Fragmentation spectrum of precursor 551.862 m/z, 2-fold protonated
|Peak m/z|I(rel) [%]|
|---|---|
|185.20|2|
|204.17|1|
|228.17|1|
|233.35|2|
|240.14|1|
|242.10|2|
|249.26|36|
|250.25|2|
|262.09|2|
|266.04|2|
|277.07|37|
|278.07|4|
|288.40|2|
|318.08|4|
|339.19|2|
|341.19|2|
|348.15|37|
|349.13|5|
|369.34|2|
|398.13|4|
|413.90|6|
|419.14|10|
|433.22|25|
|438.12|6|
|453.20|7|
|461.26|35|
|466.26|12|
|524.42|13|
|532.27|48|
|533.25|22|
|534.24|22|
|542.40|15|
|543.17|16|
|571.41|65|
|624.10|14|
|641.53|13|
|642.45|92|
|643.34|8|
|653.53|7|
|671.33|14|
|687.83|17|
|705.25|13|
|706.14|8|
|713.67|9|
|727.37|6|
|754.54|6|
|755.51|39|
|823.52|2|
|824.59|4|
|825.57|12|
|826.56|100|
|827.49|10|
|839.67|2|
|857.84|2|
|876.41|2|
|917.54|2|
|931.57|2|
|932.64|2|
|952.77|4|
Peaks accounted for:
571.41: y5
642.45: y6
755.51: y7
826.56: y8
413.90: y8(2+)
277.07: b2
348.15: b3
461.26: b4
532.27: b5
249.26: a2
433.22: a4
543.17: prec-H2O(2+)
533.25: b5 13C
643.34: y6 13C
827.49: y8 13C
Peptide matches:
  YLAIAPPIIK(+4.03)	near certain, 99%
Calculated monoisotopic mass: 1101.7100 Da
Cleavages seen: 4 of 9
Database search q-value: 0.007
Protein match: DNA damage-binding protein 1 (DDB1, Q16531)
Protein's organism: Homo sapiens
Precursor neutral mass: 1101.709 Da

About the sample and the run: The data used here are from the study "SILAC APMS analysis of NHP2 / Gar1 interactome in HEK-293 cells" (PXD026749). This one is from Homo sapiens. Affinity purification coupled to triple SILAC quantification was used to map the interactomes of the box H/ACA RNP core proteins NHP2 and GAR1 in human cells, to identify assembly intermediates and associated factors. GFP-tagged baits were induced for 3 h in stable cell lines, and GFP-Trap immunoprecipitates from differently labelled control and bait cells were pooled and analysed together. Sample details: strain: HEK293 Flp-In T-REx; material: GFP-Trap immunoprecipitate from whole-cell extract; treatment: doxycycline induction of GFP-tagged bait; time: 3 h induction; extract: SDS-PAGE gel slices, in-gel trypsin digest; mixed silac conditions: parental control cells (light), GFP-NHP2 (medium), GFP-GAR1 (heavy). Enzymatic digestion was performed using trypsin. These spectra were measured on LTQ Orbitrap Elite. The fragment scans are low resolution (about ±0.5 m/z).